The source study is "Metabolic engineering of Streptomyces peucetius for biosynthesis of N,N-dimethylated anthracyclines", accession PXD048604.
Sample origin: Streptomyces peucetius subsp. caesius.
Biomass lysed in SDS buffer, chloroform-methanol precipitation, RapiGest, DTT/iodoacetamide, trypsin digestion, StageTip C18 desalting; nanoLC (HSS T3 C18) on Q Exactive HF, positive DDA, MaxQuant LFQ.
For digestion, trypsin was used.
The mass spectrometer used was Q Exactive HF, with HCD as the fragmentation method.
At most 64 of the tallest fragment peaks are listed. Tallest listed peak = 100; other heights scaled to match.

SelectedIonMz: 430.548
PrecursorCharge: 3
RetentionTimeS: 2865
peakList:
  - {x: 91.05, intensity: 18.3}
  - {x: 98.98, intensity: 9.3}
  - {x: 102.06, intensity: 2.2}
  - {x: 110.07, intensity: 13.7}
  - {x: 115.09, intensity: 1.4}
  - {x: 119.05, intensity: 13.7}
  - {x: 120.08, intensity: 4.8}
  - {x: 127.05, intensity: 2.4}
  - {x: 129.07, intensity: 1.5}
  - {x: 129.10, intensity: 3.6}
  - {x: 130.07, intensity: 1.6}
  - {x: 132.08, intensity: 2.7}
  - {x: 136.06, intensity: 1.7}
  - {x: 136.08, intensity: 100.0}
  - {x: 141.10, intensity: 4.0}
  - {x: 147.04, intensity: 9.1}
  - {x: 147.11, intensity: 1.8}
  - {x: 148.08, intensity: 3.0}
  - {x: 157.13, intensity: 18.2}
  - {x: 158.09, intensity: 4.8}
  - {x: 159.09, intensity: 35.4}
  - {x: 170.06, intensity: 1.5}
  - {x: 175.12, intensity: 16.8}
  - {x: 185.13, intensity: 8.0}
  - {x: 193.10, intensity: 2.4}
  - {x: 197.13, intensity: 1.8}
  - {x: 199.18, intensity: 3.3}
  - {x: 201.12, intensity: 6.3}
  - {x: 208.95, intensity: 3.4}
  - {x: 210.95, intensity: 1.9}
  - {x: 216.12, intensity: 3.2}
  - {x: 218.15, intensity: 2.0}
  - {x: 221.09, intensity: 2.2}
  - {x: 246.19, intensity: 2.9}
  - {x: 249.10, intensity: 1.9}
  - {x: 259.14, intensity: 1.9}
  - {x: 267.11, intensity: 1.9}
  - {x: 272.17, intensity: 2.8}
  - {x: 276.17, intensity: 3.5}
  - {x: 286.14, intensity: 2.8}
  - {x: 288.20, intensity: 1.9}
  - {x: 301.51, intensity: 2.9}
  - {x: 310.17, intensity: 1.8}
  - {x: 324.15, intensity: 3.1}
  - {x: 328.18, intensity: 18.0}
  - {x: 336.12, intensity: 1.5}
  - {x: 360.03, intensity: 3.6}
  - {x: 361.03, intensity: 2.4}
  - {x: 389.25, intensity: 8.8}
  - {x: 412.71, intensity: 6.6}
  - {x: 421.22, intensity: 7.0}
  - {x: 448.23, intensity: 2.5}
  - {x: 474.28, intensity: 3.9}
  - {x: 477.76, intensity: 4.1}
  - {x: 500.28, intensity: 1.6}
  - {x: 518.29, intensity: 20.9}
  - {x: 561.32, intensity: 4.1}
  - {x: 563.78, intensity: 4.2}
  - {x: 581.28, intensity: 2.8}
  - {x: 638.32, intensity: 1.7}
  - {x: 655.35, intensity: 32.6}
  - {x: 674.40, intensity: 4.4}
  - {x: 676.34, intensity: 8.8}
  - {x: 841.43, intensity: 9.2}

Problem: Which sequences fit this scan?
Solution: YGDLWHELTR
Estimated probability: 99%

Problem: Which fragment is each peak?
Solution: 102.06: imm(E), 110.07: imm(H), 136.08: imm(Y), 158.09: y1-NH3, 159.09: imm(W), 175.12: y1, 193.10: a2, 221.09: b2, 249.10: int HE-H2O, 259.14: y2-NH3, 267.11: int HE, 276.17: y2, 286.14: int GDL, 324.15: int WH, 328.18: y5^2+, 336.12: b3, 389.25: y3, 412.71: y6-NH3^2+, 421.22: y6^2+, 477.76: y7^2+, 500.28: y4-H2O, 518.29: y4, 563.78: y9^2+, 638.32: y5-NH3, 655.35: y5, 841.43: y6